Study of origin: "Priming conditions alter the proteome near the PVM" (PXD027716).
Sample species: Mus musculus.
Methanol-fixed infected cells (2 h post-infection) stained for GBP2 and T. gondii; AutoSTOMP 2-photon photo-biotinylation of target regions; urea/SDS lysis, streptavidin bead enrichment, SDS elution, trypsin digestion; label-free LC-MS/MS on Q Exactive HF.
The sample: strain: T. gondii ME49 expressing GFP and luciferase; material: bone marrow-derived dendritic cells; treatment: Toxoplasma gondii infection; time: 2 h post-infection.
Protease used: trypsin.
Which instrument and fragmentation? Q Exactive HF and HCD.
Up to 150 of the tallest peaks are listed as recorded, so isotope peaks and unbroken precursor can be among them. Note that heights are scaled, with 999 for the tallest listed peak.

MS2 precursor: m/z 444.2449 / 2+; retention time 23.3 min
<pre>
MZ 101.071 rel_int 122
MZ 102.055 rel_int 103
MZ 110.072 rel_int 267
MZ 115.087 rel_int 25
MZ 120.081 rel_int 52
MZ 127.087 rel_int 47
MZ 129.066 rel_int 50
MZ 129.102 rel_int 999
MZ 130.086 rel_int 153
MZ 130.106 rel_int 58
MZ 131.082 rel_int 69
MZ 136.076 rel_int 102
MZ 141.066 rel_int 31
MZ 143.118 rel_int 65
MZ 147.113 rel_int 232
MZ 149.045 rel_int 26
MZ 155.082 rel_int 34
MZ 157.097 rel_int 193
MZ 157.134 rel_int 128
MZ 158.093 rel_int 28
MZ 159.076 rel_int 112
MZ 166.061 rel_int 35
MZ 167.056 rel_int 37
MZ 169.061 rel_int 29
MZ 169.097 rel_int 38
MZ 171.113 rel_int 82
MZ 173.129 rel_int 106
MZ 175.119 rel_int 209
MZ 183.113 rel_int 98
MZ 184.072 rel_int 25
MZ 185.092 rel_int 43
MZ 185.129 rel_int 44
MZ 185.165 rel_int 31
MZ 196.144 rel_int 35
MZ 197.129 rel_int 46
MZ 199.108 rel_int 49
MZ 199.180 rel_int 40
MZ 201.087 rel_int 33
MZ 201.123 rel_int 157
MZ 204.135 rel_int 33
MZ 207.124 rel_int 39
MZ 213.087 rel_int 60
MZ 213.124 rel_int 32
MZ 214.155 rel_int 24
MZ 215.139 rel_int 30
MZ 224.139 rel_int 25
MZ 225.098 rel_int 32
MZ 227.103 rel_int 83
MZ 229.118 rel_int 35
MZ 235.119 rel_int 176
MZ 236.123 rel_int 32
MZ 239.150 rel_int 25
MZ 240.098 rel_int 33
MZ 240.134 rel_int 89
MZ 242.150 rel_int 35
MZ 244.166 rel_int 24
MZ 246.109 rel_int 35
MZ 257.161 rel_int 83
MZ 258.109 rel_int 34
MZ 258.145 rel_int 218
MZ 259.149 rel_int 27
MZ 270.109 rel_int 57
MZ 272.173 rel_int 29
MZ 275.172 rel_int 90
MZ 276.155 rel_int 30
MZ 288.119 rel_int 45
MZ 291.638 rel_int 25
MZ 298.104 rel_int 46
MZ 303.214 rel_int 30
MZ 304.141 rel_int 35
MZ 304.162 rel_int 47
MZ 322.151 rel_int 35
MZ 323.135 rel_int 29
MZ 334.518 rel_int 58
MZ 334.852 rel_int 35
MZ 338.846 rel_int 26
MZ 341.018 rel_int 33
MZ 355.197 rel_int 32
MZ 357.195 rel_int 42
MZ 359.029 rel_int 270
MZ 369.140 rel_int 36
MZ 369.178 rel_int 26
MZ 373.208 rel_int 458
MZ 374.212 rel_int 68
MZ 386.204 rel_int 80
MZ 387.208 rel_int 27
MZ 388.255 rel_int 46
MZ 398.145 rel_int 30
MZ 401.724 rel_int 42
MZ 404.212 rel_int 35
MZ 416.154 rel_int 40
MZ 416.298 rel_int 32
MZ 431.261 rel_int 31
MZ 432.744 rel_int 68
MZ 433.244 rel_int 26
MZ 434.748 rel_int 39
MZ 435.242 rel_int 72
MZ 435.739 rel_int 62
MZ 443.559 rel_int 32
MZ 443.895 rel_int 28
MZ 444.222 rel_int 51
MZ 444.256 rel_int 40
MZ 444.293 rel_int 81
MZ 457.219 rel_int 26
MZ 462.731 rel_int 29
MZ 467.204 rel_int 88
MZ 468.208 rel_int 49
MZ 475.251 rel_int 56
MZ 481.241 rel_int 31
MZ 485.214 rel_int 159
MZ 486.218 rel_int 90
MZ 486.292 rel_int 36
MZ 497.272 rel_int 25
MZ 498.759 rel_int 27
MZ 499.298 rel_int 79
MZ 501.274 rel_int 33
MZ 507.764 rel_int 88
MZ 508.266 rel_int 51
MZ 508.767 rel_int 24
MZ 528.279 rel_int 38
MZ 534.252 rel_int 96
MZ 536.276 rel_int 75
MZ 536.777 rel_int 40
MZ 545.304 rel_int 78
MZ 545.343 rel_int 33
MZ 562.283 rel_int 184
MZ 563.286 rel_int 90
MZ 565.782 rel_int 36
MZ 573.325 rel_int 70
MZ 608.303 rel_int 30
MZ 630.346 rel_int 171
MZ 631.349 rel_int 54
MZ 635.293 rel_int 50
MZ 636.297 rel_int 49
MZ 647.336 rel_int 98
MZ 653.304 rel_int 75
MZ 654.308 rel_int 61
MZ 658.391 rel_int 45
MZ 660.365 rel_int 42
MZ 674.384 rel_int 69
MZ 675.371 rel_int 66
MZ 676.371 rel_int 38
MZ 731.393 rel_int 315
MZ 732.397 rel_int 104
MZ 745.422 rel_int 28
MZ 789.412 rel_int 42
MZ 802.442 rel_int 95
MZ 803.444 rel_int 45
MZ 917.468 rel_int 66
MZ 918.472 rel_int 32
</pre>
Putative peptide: GVTGSLPEK
Assignment confidence: confident
Calculated monoisotopic mass: 886.4760 Da
Precursor error: -0.8 ppm
Explained intensity: 33%
Cleavages seen: 7 of 8
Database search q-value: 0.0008
Protein match: 1-phosphatidylinositol 4,5-bisphosphate phosphodiesterase beta-2 (Plcb2, A3KGF7)
Position in protein: 836-844
Residues whose order the peaks leave open: G1-V2
Peak assignments: 102.06: imm(E), 129.10: a2, 130.09: y1-17, 130.11: a2+i, 147.11: y1, 157.10: b2, 240.13: b3-18, 246.11: internal-TGS, 258.15: b3, 259.15: b3+i, 276.16: y2, 355.20: y3-18, 357.20: y7-18(2+), 373.21: y3, 374.21: y3+i, 435.24: parent-18(2+), 486.29: y4, 497.27: b6-18, 573.33: y5, 630.35: y6, 631.35: y6+i, 731.39: y7, 732.40: y7+i
Likely interfering peptide: PHSYPALSAEQK [z=3] - 235.12: b2, 275.17: y2, 322.15: b3, 404.21: y3, 475.25: y4, 485.21: b4, 562.28: y5, 653.30: b6, 675.37: y6